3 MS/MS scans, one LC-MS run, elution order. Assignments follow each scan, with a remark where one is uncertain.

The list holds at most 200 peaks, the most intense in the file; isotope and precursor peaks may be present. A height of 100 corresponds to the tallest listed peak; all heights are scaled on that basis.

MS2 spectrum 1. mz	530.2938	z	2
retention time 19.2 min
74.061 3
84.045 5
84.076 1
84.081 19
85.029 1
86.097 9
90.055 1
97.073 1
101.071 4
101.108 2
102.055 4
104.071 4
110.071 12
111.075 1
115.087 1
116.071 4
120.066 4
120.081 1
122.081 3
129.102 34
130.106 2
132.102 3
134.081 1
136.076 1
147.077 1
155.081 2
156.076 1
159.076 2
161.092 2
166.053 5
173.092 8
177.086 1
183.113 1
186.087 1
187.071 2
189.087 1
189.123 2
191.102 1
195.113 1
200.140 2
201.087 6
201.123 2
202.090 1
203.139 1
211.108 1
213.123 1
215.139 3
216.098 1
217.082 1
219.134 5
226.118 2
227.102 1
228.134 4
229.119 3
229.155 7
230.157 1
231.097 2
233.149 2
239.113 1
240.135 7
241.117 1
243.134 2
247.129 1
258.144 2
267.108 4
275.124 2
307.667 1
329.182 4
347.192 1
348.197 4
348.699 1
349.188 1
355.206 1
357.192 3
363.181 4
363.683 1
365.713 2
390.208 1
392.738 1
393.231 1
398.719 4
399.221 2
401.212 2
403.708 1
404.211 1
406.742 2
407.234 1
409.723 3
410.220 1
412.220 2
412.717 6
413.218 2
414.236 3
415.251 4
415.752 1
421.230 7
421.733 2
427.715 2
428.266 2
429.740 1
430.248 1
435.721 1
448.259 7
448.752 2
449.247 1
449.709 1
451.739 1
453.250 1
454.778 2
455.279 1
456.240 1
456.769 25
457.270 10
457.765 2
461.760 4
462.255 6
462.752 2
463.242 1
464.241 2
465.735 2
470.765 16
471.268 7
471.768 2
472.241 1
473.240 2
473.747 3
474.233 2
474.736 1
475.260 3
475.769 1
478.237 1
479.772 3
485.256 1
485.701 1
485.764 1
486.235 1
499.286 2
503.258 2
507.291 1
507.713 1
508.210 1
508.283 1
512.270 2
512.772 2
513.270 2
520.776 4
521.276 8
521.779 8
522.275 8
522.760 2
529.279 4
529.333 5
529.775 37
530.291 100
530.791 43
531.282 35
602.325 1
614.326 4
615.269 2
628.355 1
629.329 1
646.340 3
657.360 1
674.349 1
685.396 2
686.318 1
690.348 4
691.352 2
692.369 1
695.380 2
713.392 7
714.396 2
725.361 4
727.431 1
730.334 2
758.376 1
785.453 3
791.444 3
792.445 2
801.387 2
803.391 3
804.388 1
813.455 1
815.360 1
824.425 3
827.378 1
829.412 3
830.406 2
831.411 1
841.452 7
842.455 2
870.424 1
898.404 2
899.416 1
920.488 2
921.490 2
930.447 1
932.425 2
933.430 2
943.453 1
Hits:
1. AEREKVQVT [95%]
Calculated mass: 1058.5720 Da
Bonds covered: 7 of 8
Taxon: Homo sapiens
Assignments: 120.066 [y1 +T] | 219.134 [y2 +V] | 347.192 [y3 +Q] | 201.087 [b2 +AE] | 357.192 [b3 +R] | 486.235 [b4 +E] | 614.326 [b5 +K] | 307.667 [b5^2] | 713.392 [b6 +V] | 841.452 [b7 +Q] | 421.230 [b7^2] | 470.765 [b8^2 +V] | 102.055 [y1-18] | 201.123 [y2-18] | 329.182 [y3-18] | 485.764 [y8-18^2] | 695.380 [b6-18] | 348.197 [b6-18^2] | 824.425 [b7-17] | 412.717 [b7-17^2] | 461.760 [b8-18^2] | 462.255 [b8-17^2] | 173.092 [a2] | 685.396 [a6] | 813.455 [a7] | 530.291 [p^2] | 74.061 [Imm-T] | 84.045 [Imm-E-18] | 84.081 [Imm-K-17] | 101.071 [Imm-Q] | 101.108 [Imm-K] | 202.090 [b2 M+1] | 348.699 [b6-18^2 M+1] | 413.218 [b7-17^2 M+1] | 421.733 [b7^2 M+1] | 471.268 [b8^2 M+1] | 471.768 [b8^2 M+2] | 530.791 [p^2 M+1] | 714.396 [b6 M+1] | 842.455 [b7 M+1]

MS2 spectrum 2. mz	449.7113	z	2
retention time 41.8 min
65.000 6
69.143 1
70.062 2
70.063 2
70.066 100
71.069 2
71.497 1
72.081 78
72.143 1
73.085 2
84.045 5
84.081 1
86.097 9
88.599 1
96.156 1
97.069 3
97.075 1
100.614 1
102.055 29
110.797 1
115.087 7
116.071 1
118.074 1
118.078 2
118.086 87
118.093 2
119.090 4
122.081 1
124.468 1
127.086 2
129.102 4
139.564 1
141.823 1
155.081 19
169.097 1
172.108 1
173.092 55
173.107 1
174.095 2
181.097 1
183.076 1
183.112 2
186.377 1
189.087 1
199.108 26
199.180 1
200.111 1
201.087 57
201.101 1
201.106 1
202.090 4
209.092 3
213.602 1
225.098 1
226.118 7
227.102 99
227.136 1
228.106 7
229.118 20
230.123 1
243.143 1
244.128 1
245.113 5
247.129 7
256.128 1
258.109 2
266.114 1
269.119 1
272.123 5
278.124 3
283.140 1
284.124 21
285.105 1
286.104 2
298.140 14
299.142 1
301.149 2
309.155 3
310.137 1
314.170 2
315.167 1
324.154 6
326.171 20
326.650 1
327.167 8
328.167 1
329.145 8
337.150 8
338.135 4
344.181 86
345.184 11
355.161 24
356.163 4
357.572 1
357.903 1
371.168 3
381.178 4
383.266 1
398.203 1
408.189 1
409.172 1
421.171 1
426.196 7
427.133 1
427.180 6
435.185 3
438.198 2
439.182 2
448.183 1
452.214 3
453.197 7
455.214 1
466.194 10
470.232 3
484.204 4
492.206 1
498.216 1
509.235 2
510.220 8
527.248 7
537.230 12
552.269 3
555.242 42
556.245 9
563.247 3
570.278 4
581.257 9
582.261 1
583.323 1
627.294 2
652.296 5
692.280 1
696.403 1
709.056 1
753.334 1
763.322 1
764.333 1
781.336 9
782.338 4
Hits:
1. PQEEAPEV [90%]
Calculated mass: 897.4080 Da
Bonds covered: 6 of 7
Assignments: 118.086 [y1 +V] | 247.129 [y2 +E] | 344.181 [y3 +P] | 226.118 [b2 +PQ] | 355.161 [b3 +E] | 484.204 [b4 +E] | 555.242 [b5 +A] | 652.296 [b6 +P] | 781.336 [b7 +E] | 229.118 [y2-18] | 326.171 [y3-18] | 209.092 [b2-17] | 337.150 [b3-18] | 338.135 [b3-17] | 466.194 [b4-18] | 537.230 [b5-18] | 763.322 [b7-18] | 327.167 [a3] | 527.248 [a5] | 169.097 [int(AP)] | 173.092 [int(EA-28)] | 183.076 [int(EA-18)] | 199.108 [int(PE-28)] | 201.087 [int(EA)] | 227.102 [int(PE)] | 258.109 [int(QE)] | 298.140 [int(EAP)] | 427.180 [int(EEAP)] | 70.066 [Imm-P] | 72.081 [Imm-V] | 84.045 [Imm-E-18] | 102.055 [Imm-E] | 71.069 [Imm-P M+1] | 73.085 [Imm-V M+1] | 119.090 [y1 M+1] | 174.095 [int(EA-28) M+1] | 200.111 [int(PE-28) M+1] | 202.090 [int(EA) M+1] | 228.106 [int(PE) M+1] | 230.123 [y2-18 M+1] | 299.142 [int(EAP) M+1] | 345.184 [y3 M+1] | 356.163 [b3 M+1] | 556.245 [b5 M+1] | 782.338 [b7 M+1]

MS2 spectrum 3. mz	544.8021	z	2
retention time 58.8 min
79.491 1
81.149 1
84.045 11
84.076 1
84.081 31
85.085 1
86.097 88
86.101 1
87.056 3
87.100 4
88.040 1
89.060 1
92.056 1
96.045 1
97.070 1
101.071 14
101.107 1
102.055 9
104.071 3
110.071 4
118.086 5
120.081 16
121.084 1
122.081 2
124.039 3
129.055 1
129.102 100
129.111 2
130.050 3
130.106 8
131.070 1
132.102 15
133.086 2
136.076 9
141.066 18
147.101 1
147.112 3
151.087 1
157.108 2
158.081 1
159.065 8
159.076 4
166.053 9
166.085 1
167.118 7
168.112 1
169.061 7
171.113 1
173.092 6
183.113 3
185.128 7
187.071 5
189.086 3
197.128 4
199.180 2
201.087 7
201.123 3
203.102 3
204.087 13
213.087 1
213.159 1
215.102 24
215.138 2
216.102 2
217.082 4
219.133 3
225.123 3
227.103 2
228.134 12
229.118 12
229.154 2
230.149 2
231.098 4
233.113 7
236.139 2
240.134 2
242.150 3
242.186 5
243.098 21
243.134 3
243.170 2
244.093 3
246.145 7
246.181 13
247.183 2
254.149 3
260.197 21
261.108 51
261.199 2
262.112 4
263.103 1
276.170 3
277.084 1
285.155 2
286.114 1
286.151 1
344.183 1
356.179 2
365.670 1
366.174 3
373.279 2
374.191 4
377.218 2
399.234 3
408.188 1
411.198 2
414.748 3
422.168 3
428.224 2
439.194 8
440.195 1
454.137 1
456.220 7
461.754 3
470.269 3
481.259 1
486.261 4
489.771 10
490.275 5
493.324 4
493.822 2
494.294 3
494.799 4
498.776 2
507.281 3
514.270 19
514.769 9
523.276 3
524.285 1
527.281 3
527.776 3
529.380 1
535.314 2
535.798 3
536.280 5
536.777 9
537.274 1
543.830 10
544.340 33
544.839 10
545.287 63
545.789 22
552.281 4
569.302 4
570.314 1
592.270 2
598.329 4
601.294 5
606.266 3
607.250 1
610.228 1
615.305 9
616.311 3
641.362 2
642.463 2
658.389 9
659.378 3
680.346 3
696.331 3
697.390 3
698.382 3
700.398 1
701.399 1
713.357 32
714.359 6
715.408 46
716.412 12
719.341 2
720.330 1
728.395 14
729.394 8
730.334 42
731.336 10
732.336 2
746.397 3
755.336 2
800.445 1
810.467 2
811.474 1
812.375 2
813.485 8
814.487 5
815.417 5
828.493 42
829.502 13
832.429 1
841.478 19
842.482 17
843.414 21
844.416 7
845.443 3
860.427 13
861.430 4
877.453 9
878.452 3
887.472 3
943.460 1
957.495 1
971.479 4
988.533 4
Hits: no peptide assigned

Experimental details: Taxon: Homo sapiens. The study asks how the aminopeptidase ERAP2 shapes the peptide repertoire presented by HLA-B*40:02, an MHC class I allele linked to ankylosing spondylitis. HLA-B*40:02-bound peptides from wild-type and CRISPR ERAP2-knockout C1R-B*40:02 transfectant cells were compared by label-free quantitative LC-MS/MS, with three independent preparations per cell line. Sample conditions: strain: HMy2.C1R transfected with HLA-B*40:02; material: B lymphoblastoid cells; extract: HLA class I-bound peptides (W6/32 immunoaffinity, acid elution). Protease treatment was omitted before the peptides were measured. Fragmentation by HCD; spectra measured on Q Exactive.